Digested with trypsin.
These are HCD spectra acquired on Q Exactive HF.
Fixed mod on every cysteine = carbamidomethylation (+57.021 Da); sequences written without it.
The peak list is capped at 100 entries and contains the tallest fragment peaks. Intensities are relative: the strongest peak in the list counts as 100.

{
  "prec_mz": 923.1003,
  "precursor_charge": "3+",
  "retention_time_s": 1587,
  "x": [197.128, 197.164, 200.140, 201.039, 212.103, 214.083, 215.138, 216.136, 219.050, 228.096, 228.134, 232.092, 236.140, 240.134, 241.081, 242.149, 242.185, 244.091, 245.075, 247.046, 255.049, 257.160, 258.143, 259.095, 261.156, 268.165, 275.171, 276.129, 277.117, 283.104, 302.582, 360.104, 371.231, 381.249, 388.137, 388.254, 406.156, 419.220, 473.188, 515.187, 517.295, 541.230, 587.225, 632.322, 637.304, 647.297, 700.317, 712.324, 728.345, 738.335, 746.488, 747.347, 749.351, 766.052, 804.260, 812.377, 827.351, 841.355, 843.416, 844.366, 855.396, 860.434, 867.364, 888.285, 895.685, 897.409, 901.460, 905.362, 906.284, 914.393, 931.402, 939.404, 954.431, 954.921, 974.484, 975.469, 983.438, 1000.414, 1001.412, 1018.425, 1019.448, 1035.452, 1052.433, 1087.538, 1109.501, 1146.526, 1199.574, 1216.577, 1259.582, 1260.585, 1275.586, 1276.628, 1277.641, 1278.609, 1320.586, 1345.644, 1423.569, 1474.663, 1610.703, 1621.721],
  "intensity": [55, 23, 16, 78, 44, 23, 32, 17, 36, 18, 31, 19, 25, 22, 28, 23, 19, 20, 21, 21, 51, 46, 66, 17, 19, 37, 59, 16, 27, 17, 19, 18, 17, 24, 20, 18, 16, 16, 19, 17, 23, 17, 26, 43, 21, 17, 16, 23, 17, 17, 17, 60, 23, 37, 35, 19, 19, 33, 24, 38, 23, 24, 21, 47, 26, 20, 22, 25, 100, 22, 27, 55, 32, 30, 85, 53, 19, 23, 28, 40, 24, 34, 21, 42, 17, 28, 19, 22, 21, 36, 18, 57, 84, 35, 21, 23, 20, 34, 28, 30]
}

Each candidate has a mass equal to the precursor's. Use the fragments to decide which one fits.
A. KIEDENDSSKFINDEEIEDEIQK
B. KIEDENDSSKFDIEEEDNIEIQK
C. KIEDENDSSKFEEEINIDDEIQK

C, sequence KIEDENDSSKFEEEINIDDEIQK.

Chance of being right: 99%
Fragment ions: 974.48 = y8, 258.14 = y2-NH3, 747.35 = y6, 275.17 = y2, 257.16 = y2-H2O, 632.32 = y5, 1018.43 = b9, 844.37 = b7, 1474.66 = y12, 954.43 = b16++, 1146.53 = b10, 1001.41 = b9-NH3, 931.40 = b8, 860.43 = y7, 843.42 = y7-NH3, 517.30 = y4, 1345.64 = y11, 712.32 = b6-NH3, 1000.41 = b9-H2O, 897.41 = b15++, 1199.57 = y10-NH3, 827.35 = b7-NH3, 473.19 = internal-IDDE, 242.19 = b2, 388.25 = y3, 1275.59 = b11-H2O, 360.10 = internal-DDE, 371.23 = b3, 647.30 = b11++